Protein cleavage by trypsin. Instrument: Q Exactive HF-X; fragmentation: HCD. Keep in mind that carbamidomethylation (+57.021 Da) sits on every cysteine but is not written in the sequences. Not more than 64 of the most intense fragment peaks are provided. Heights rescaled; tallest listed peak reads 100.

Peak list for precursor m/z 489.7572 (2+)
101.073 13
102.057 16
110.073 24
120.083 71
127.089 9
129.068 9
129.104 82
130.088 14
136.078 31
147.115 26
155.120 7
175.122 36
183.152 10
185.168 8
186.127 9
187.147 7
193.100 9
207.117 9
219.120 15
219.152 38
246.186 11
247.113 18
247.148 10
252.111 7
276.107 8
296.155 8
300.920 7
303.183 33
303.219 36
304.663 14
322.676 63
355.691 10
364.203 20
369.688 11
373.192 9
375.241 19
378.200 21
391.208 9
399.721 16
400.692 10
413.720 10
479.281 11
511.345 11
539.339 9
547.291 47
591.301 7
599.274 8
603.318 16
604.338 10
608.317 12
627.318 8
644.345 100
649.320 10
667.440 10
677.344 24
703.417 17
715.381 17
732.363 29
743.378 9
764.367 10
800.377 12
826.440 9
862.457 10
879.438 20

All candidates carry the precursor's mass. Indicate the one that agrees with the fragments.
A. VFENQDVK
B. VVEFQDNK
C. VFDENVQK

VFENQDVK, labeled A. Matches among the b and y ions: 6 for A, 3 for B and 4 for C.

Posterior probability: 0.99
Peak assignments: 101.073: immonium Q | 102.057: immonium E | 120.083: immonium F | 129.104: y(1)-H2O+ | 130.088: y(1)-NH3+ | 147.115: y(1)+ | 219.152: a(2)+ | 246.186: y(2)+ | 247.148: b(2)+ | 603.318: y(5)+ | 732.363: y(6)+ | 879.438: y(7)+
Further peaks fit a co-eluting peptide: KVNHEFAPGDTVR/3 at m/z 490.60, with 175.122: y(1)+ | 375.241: y(3)+ | 479.281: b(4)+ | 547.291: y(5)+ | 644.345: y(6)+ | 715.381: y(7)+ | 826.440: b(7)+ | 862.457: y(8)+